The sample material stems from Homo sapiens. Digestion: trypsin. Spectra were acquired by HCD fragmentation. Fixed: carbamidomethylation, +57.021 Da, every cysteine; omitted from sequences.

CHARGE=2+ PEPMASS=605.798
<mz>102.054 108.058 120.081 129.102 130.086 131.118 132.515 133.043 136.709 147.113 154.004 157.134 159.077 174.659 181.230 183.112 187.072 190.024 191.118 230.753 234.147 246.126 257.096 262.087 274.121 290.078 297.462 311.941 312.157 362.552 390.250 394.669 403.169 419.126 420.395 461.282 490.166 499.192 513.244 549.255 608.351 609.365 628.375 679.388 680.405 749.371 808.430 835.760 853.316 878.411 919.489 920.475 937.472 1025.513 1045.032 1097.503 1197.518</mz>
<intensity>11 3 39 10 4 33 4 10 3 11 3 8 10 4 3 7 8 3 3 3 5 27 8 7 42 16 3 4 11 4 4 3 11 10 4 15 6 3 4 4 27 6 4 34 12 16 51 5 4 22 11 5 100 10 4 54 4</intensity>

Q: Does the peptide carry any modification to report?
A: No.

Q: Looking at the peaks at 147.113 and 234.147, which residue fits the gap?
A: The spacing comes out at 87.034. That corresponds to serine (S), residue mass 87.032.

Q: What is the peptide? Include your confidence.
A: ICEEAFARSK (confident)

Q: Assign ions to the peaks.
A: 102.054 (imm. E), 120.081 (imm. F), 129.102 (y1-18), 130.086 (y1-17), 133.043 (imm. C(cam)), 147.113 (y1), 234.147 (y2), 246.126 (a2), 262.087 (int CE-28), 274.121 (b2), 290.078 (int CE), 403.169 (b3), 419.126 (int CEE), 461.282 (y4), 549.255 (y9(2+)), 608.351 (y5), 679.388 (y6), 808.430 (y7), 937.472 (y8), 1097.503 (y9)

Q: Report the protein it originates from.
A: 2-oxoglutarate dehydrogenase complex component E1 (OGDH, Q02218), residues 565 to 574.

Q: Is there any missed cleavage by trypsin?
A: Total missed: 1 (after R8).